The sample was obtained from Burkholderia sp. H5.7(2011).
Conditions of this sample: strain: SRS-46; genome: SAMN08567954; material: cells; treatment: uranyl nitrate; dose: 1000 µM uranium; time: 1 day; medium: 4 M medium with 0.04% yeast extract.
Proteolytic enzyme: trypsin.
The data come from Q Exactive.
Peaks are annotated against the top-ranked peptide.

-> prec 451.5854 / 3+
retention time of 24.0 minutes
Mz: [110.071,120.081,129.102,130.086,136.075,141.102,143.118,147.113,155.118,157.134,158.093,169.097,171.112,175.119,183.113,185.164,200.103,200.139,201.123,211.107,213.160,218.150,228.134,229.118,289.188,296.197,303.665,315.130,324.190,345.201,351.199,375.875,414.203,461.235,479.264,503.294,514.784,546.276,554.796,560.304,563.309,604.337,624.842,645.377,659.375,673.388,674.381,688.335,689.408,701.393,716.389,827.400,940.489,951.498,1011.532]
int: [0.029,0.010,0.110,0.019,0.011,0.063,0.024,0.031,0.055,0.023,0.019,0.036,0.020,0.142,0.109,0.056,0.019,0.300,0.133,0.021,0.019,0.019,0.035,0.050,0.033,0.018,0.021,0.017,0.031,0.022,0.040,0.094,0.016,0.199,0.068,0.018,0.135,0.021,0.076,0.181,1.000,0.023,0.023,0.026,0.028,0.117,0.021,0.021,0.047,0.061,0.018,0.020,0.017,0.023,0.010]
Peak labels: 175.12 is y1, 688.34 is y5, 479.26 is y7(2+), 514.78 is y8(2+), 563.31 is y9(2+), 375.88 is y9(3+), 228.13 is b2, 158.09 is y1-NH3, 940.49 is y7-NH3, 1011.53 is y8-NH3, 554.80 is y9-NH3(2+), 211.11 is b2-NH3, 200.14 is a2, 141.10 is int PA-CO, 169.10 is int PA
First choice: NIPAIREQQQR (99%)
Mods: none
Formula: C56H97N21O18
Monoisotopic mass: 1351.7320 Da
Precursor mass error: +1.7 ppm
Residues whose order the peaks leave open: N1-I2, I5-R6, E7-Q10